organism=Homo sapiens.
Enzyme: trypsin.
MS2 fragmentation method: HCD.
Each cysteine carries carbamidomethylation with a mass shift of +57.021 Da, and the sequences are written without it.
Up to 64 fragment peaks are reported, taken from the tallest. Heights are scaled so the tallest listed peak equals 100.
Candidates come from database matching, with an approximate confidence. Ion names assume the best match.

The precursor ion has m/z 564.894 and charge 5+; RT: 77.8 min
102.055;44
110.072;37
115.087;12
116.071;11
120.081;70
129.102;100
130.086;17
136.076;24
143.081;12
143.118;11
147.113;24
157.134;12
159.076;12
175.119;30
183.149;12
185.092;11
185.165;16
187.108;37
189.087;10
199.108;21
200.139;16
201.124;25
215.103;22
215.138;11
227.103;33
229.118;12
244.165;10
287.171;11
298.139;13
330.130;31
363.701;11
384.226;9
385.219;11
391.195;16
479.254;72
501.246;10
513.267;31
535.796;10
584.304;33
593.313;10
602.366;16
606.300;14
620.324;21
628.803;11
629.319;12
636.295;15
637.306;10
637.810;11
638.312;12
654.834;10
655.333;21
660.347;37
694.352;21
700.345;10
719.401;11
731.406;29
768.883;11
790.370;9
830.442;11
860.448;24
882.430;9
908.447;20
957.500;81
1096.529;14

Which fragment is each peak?
147.113: y(1) +K
602.366: y(5)
731.406: y(6) +E
860.448: y(7) +E
957.500: y(8) +P
479.254: y(8)^2
535.796: y(9)^2 +L
593.313: y(10)^2 +D
200.139: b(2) +KA
287.171: b(3) +S
384.226: b(4) +P
513.267: b(5) +E
584.304: b(6) +A
606.300: b(12)^2
654.834: b(13)^2 +P
768.883: b(15)^2 +ID
129.102: y(1)-H2O
130.086: y(1)-NH3
638.312: b(7)-NH3
298.139: internal PEA
330.130: internal DVD
385.219: internal ERV
694.352: internal PRDPID
102.055: E immonium

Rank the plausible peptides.
KASPEAASTPRDPIDVDLPEEAERVK
Posterior probability: 0.99

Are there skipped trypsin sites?
3 in total, after K1, R11 and R24.